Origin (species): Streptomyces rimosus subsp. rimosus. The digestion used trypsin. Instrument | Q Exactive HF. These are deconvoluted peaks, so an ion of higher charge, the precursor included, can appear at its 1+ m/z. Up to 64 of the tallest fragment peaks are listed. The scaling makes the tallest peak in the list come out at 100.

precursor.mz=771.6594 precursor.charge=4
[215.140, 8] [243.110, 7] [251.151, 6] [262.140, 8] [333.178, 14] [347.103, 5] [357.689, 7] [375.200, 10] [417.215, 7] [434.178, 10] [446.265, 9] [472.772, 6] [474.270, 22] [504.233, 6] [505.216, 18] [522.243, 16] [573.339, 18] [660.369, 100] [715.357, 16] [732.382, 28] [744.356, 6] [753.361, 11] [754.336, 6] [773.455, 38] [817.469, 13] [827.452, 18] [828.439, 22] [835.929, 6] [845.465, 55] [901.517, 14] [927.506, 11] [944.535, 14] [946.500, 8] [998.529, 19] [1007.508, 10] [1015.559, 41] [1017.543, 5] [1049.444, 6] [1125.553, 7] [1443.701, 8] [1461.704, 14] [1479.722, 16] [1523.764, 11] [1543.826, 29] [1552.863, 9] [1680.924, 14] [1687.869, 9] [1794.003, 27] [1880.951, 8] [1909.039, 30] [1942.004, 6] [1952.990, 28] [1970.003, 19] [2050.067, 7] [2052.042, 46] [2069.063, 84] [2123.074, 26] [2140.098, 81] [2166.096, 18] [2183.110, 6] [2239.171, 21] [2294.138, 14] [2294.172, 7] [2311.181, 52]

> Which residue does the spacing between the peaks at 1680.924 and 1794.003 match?
The gap equals 113.079 and corresponds to leucine or isoleucine (L/I), which has a residue mass of 113.084.

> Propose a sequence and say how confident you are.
{"QQGHAPLLVAC[Carbamidomethyl]DLQRPNAVNQLSVVAER": "near certain"}

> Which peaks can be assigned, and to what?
{"375.200": "y3 +AER", "474.270": "y4 +V", "573.339": "y5 +V", "660.369": "y6 +S", "773.455": "y7 +L", "901.517": "y8 +Q", "1552.863": "y14", "1680.924": "y15 +Q", "1794.003": "y16 +L", "1909.039": "y17 +D", "2140.098": "y19 +AC[Carbamidomethyl]", "2239.171": "y20 +V", "522.243": "b5", "732.382": "b7 +PL", "845.465": "b8 +L", "944.535": "b9 +V", "472.772": "b9++", "1687.869": "b15", "1970.003": "b18 +PNA", "2069.063": "b19 +V", "2183.110": "b20 +N", "2311.181": "b21 +Q", "927.506": "b26+++", "946.500": "y17-NH3++", "2123.074": "y19-NH3", "434.178": "b4-NH3", "504.233": "b5-H2O", "505.216": "b5-NH3", "715.357": "b7-NH3", "357.689": "b7-H2O++", "827.452": "b8-H2O", "828.439": "b8-NH3", "835.929": "b15-NH3++", "1880.951": "b17-H2O", "1952.990": "b18-NH3", "2052.042": "b19-NH3", "2166.096": "b20-NH3", "2294.138": "b21-NH3", "817.469": "a8", "1942.004": "a18", "243.110": "internal NQ", "347.103": "internal AC[Carbamidomethyl]D"}

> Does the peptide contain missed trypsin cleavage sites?
Zero missed sites.